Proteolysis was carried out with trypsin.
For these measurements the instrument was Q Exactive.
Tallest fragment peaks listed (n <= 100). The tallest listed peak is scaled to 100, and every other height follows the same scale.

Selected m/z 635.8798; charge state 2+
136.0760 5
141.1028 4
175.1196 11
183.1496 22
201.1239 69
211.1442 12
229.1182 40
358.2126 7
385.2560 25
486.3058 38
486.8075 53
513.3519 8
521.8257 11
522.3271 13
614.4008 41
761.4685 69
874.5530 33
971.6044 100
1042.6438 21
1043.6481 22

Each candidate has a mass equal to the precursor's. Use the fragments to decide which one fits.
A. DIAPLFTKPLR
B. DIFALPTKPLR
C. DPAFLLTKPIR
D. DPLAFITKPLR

The answer is A. Matched b and y ions per candidate: 11 for A, 7 for B, 4 for C and 5 for D.

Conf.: 99%
Interpreted peaks: 175.1196: y1 | 183.1496: int(PL-CO) | 201.1239: a2 | 211.1442: int(PL) | 229.1182: b2 | 358.2126: int(PLF) | 385.2560: y3 | 486.3058: y8^2+ | 513.3519: y4 | 521.8257: y9^2+ | 522.3271: y9^2+ 13C | 614.4008: y5 | 761.4685: y6 | 874.5530: y7 | 971.6044: y8 | 1042.6438: y9 | 1043.6481: y9 13C